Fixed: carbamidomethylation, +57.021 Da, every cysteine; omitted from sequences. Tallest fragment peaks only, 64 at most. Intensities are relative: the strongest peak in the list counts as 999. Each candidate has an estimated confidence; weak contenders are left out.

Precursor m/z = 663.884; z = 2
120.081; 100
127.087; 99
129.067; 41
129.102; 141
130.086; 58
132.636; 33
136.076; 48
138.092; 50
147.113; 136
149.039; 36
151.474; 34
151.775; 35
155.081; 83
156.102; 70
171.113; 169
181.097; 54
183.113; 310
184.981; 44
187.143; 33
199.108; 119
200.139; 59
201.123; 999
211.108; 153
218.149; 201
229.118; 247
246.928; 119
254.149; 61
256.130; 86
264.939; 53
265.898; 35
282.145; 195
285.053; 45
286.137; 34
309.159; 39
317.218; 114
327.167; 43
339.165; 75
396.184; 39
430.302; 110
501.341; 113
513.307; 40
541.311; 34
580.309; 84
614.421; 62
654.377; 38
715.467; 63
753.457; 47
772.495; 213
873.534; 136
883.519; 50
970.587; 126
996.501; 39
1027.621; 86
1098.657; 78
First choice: EVAGPTGTLALVAK (0.99)
Modified residues: none
Chemical formula: C59H103N15O19
Calculated monoisotopic mass: 1325.7555 Da
Intensity explained: 73%
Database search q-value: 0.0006
Protein match: Cytochrome b-c1 complex subunit 2, mitochondrial (KXV57_008996, A0A9P8NFE6)
Taxon: Aspergillus fumigatus
Order not shown by the fragments: E1-V2
Fragment assignments: {"201.12": "a2+", "229.12": "b2+", "772.50": "y8+", "218.15": "y2+", "282.15": "b3-H2O+", "171.11": "VA internal", "211.11": "b2-H2O+", "129.10": "y1-H2O+", "873.53": "y9+", "147.11": "y1+", "970.59": "y10+", "199.11": "PT internal", "317.22": "y3+", "501.34": "y5+", "430.30": "y4+", "127.09": "GP-CO internal", "1027.62": "y11+", "256.13": "GPT internal", "155.08": "GP internal", "1098.66": "y12+", "339.17": "b4-H2O+", "715.47": "y7+", "614.42": "y6+", "200.14": "y2-H2O+", "130.09": "y1-NH3+", "181.10": "PT-H2O internal", "327.17": "AGPT internal", "129.07": "AG internal", "541.31": "y12-NH3++"}

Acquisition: The sample derives from Aspergillus fumigatus CEA10. Digested with trypsin. Data were collected on Q Exactive HF.